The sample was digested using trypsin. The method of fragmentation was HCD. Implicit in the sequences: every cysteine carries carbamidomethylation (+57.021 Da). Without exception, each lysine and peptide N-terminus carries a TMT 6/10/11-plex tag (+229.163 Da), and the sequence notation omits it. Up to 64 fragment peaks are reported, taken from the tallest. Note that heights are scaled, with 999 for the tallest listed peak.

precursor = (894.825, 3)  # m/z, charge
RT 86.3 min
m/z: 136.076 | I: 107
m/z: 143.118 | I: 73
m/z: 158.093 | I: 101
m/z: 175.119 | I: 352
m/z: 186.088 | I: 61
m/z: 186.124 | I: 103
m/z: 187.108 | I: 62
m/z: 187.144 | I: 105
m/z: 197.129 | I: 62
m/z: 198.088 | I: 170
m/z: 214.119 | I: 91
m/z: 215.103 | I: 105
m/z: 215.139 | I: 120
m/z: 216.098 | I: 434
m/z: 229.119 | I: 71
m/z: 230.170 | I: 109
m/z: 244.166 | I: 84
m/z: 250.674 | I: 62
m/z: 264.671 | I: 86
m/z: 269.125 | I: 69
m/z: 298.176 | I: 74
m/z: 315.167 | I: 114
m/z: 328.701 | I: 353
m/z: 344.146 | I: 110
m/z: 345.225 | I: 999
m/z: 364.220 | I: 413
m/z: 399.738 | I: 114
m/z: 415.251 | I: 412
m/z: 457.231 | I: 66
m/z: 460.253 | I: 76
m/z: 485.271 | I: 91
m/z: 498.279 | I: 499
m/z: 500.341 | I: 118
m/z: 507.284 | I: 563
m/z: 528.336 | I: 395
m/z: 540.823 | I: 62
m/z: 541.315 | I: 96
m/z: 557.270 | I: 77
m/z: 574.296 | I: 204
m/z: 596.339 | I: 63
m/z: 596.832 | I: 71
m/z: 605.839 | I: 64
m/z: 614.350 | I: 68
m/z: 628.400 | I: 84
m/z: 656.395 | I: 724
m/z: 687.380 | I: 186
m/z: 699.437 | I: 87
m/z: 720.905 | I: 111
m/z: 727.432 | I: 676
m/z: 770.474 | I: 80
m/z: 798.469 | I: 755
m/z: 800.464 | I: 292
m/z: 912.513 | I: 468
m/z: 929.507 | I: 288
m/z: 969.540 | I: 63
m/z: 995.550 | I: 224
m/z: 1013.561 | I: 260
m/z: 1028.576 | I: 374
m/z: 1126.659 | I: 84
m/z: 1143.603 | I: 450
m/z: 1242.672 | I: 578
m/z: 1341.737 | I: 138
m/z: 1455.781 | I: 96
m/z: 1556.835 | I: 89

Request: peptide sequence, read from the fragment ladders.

The precursor's neutral mass is 2681.453 Da, given m/z 894.825 and charge 3+.

y series | from C-terminus | start H2O + H+ (19.018):
y1 175.119: +156.101 = R
y3 345.225: +170.106 = a gap that may be A + V, or G + L/I (this step gives no order)
y4 460.253: +115.028 = D
y5 574.296: +114.043 = N
y6 687.380: +113.084 = L/I
y7 800.464: +113.084 = L/I
y8 929.507: +129.043 = E
y9 1028.576: +99.069 = V
y10 1143.603: +115.027 = D
y11 1242.672: +99.069 = V
y13 1455.781: +213.109 = a gap that may be G + R, or N + V (this step gives no order)
y14 1556.835: +101.054 = T
End of the y ladder to MH+: 1125.63 = residues left unassigned

b series, reading in from the N-terminus, initial value a proton (1.007):
b2 415.251: +414.244 = a gap that may be A + N, or G + Q, after taking off the terminal +229.16 (this step gives no order)
b3 528.336: +113.085 = L/I
b4 656.395: +128.059 = Q
b5 727.432: +71.037 = A
b6 798.469: +71.037 = A
b7 912.513: +114.044 = N
b8 1013.561: +101.048 = T
b 1341.737: +328.176 = residues left unassigned

Joining the ladders at b 1013.561 and y 1556.835: 113.07 = L/I
Joining the ladders at b 1341.737 and y 1455.781: 114.05 = N
Joining the ladders at b 1341.737 and y 1242.672: 99.06 = V

So far the sequence reads <414.244>LQAANTLTNVVDVELLND<170.106>R, with masses in place of the unread parts. Read L as L or I.

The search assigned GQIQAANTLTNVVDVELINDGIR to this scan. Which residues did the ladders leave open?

414.244 Da is [TMT6plex]-GQ, whose residues add up to 414.243.
170.106 Da is GI, whose residues add up to 170.106.
Total: 2681.455 Da calculated, 2681.453 Da from the precursor.

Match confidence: 99%
Annotated peaks:
y1 +R: 175.119
y3 +GI: 345.225
y4 +D: 460.253
y5 +N: 574.296
y6 +I: 687.380
y7 +L: 800.464
y8 +E: 929.507
y9 +V: 1028.576
y10 +D: 1143.603
y11 +V: 1242.672
y13 +NV: 1455.781
y14 +T: 1556.835
b2 +GQ: 415.251
b3 +I: 528.336
b4 +Q: 656.395
b5 +A: 727.432
b6 +A: 798.469
b7 +N: 912.513
b8 +T: 1013.561
b11 +LTN: 1341.737
y1-17: 158.093
y5-17: 557.270
b8-18: 995.550
a3: 500.341
a4: 628.400
a5: 699.437
a6: 770.474
int AN: 186.088
int NV-28: 186.124
int VD-28: 187.108
int TL-28: 187.144
int TL-18: 197.129
int NT-18: 198.088
int NV: 214.119
int VD: 215.103
int TL: 215.139
int NT: 216.098
int VE: 229.119
int TNV: 315.167
int DVE: 344.146
int DVEL: 457.231
cleaved tag: 230.170